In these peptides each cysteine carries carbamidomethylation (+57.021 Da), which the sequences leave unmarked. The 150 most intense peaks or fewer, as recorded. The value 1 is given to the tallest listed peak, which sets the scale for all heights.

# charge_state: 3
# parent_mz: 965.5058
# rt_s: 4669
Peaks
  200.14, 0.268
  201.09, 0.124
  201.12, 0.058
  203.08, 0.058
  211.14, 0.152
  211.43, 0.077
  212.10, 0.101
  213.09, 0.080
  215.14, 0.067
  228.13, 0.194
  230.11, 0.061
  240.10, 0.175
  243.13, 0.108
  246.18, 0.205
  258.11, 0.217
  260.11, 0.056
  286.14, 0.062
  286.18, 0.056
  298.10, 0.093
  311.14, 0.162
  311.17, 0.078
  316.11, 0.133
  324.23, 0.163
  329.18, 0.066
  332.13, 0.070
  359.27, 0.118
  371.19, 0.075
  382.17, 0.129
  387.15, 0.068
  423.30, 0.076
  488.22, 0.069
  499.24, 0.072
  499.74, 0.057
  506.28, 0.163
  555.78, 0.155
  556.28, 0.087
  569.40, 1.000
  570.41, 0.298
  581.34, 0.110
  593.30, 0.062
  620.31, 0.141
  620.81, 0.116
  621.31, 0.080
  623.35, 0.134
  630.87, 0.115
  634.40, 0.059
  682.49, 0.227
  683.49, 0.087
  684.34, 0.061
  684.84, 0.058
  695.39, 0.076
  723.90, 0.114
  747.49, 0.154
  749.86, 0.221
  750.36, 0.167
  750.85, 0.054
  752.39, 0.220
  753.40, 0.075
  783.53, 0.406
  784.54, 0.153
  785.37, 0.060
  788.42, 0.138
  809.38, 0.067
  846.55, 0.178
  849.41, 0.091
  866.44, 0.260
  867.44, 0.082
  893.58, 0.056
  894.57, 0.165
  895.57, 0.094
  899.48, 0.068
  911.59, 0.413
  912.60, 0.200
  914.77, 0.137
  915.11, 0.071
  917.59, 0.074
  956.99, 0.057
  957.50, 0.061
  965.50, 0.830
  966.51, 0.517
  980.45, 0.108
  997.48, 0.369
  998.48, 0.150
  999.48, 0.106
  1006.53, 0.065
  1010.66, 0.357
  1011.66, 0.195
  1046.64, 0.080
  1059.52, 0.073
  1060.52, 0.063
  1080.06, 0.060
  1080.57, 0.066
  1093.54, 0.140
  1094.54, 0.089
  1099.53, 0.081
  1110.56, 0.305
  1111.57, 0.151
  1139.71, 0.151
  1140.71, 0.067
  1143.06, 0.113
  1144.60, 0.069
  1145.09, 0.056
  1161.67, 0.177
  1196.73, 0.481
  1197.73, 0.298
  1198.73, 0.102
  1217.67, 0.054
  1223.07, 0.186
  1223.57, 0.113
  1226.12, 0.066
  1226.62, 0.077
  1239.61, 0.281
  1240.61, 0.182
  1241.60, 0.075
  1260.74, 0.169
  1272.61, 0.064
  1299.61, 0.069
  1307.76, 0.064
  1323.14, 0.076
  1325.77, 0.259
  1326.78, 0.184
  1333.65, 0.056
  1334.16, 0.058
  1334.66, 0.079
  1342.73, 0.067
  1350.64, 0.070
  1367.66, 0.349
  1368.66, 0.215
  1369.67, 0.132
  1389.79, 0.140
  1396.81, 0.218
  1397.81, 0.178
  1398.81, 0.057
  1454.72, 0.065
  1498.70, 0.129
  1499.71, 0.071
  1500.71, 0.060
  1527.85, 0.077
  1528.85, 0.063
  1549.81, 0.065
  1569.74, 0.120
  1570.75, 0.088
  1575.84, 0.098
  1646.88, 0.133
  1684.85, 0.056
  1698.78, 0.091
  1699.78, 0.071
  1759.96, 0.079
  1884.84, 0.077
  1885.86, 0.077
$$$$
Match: [-17.0265]-QQAAKLENMLEQMAEGEVQTLPLIVK
Confidence: firm, 99%
Runners-up: none
Monoisotopic mass: 2893.4929 Da
Source protein: Translation initiation factor IF-2 (infB, Q0K9B9)
Protein positions: 742-767
Observed mass: 2893.496 Da
Residues whose order the peaks leave open: Q1-Q2, K5-L6, P22-L23, V25-K26
Marked peaks: internal AK 200.14, internal AE 201.09, internal MA 203.08, internal LP 211.14, a2 212.10, internal TL 215.14, internal VQ 228.13, internal QT 230.11, b2 240.10, internal LE 243.13, y2 246.18, internal EQ 258.11, internal QM 260.11, internal GEV 286.14, internal EGE-H2O 298.10, b3 311.14, internal VQT-H2O 311.17, internal EGE 316.11, internal LPL 324.23, internal VQT 329.18, internal MAE 332.13, y3 359.27, internal LEQ 371.19, b4 382.17, internal AEGE 387.15, internal PLIV 423.30, internal LENM 488.22, b9(2+) 499.24, b9(2+) M+1 499.74, b10(2+) 555.78, b10(2+) M+1 556.28, y5 569.40, y5 M+1 570.41, b11(2+) 620.31, b11(2+) M+1 620.81, b11(2+) M+2 621.31, b6 623.35, y6 682.49, y6 M+1 683.49, b12(2+) 684.34, b12(2+) M+1 684.84, b13(2+) 749.86, b13(2+) M+1 750.36, b13(2+) M+2 750.85, b7 752.39, b7 M+1 753.40, y7 783.53, y7 M+1 784.54, b14(2+) 785.37, b8-NH3 849.41, b8 866.44, b8 M+1 867.44, y8-H2O 893.58, y8-NH3 894.57, y8-NH3 M+1 895.57, y8 911.59, y8 M+1 912.60, prec(3+) 965.50, b9-NH3 980.45, b9 997.48, b9 M+1 998.48, b9 M+2 999.48, y18-NH3(2+) 1006.53, y9 1010.66, y9 M+1 1011.66, b10-NH3 1093.54, b10-NH3 M+1 1094.54, b10 1110.56, b10 M+1 1111.57, y10 1139.71, y10 M+1 1140.71, y11 1196.73, y11 M+1 1197.73, y11 M+2 1198.73, b11 1239.61, b11 M+1 1240.61, y12-H2O 1307.76, y12 1325.77, y12 M+1 1326.78, b12-NH3 1350.64, b12 1367.66, b12 M+1 1368.66, b12 M+2 1369.67, y13 1396.81, y13 M+1 1397.81, y13 M+2 1398.81, b13 1498.70, b13 M+1 1499.71, b13 M+2 1500.71, y14 1527.85, y14 M+1 1528.85, b14 1569.74, b14 M+1 1570.75, b15 1698.78, b15 M+1 1699.78, b17 1884.84, b17 M+1 1885.86

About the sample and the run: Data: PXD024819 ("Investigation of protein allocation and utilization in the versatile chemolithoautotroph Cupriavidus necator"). Sample organism: Cupriavidus necator H16. Sample conditions: strain: H16 (DSM 428); genome: GCA_000009285.2; material: whole cells; setting: chemostat steady state; medium: minimal medium, ammonium limitation (fructose carbon source); dilution rate: 0.20 per hour. The digest was prepared with trypsin. Tandem mass spectra were obtained on Q Exactive HF by means of HCD fragmentation.